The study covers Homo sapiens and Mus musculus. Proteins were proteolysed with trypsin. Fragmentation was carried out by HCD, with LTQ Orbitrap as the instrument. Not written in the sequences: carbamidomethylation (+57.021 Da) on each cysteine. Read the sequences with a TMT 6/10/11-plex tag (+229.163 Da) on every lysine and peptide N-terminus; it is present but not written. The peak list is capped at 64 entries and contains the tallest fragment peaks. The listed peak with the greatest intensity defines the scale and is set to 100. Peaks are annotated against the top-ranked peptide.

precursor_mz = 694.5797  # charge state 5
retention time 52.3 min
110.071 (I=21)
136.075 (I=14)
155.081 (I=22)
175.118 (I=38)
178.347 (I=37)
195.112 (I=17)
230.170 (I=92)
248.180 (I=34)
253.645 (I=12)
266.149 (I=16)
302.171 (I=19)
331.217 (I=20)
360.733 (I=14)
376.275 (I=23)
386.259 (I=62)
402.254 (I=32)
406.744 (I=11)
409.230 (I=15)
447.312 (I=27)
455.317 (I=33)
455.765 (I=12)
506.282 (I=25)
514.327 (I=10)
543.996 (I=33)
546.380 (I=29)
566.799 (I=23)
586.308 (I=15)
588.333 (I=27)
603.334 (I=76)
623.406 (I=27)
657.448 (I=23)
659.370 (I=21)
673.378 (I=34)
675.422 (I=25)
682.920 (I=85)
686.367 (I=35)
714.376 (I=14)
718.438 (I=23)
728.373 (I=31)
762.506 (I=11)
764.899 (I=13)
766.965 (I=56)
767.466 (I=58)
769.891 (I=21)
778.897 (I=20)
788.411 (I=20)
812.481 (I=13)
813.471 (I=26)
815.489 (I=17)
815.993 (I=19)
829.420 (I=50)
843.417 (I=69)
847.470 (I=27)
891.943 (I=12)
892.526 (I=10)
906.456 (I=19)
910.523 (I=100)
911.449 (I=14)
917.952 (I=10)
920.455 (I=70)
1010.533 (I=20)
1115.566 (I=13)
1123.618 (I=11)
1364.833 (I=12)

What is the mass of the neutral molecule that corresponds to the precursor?
3467.862 Da, which is the difference m/z − 1.00728 multiplied by 5.

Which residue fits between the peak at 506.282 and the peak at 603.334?
The separation is 97.052, consistent with proline (P) at residue mass 97.053.

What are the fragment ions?
110.07 H immonium, 155.08 int PG, 175.12 y1, 195.11 int PP, 230.17 intact tag, 253.65 y4^2, 266.15 int PPA, 302.17 y5^2, 331.22 b1, 402.25 b2, 409.23 y3, 455.32 int PK, 455.77 y8^2, 506.28 y4, 544.00 y13^3, 566.80 b8^2, 586.31 y5-NH3, 588.33 b3, 603.33 y5, 623.41 int PAPK, 659.37 b4, 682.92 y10^2, 718.44 y11^2, 728.37 b11^2, 762.51 int PKPPL, 766.97 y12^2, 767.47 y12^2 iso1, 769.89 b12-H2O^2, 778.90 b12^2, 788.41 b5, 813.47 y7, 815.49 y13^2, 815.99 y13^2 iso1, 843.42 b13^2, 891.94 b14^2, 892.53 y15^2, 910.52 y8, 911.45 b15-H2O^2, 920.46 b15^2, 1115.57 b8-NH3, 1364.83 y10

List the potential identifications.
TAWAETSRPPETEPGPPAPKPPLPPPHR
Probability: 99%